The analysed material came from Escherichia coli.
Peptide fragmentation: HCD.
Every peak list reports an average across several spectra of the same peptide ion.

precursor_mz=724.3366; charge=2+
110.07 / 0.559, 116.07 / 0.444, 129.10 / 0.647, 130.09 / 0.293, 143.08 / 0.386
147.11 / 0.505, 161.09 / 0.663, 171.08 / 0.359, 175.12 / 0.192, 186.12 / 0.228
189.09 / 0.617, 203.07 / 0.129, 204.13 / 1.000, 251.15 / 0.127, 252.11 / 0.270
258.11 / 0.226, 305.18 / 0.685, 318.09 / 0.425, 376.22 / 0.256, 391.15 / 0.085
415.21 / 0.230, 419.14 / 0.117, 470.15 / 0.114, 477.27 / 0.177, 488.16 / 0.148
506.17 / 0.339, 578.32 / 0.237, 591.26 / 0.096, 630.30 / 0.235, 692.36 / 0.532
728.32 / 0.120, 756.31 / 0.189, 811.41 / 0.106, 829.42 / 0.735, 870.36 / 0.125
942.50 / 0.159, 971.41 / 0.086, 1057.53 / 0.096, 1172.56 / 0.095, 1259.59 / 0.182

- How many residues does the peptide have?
  It contains 14 residues.

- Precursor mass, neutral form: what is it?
  1446.659 Da. Working: subtract the proton mass 1.00728 from the m/z, then multiply by 2.

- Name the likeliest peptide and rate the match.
  STSDDIHNTTATGK
How sure: near certain, 99%

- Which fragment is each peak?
  110.07: Imm-H, 129.10: y1-H2O, 130.09: y1-NH3, 147.11: y1, 161.09: a2, 171.08: b2-H2O, 186.12: y2-H2O, 189.09: b2, 203.07: internal SD, 204.13: y2, 251.15: internal IH, 252.11: internal HN, 258.11: b3-H2O, 305.18: y3, 318.09: internal SDD, 376.22: y4, 391.15: b4, 415.21: y8++, 419.14: internal TSDD, 477.27: y5, 488.16: b5-H2O, 506.17: b5, 578.32: y6, 630.30: y12++, 692.36: y7, 728.32: a7, 756.31: b7, 811.41: y8-H2O, 829.42: y8, 870.36: b8, 942.50: y9, 971.41: b9, 1057.53: y10, 1172.56: y11, 1259.59: y12

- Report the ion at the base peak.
  Assignment for m/z 204.13: y2, i.e. the last 2 residues (GK), charge 1+.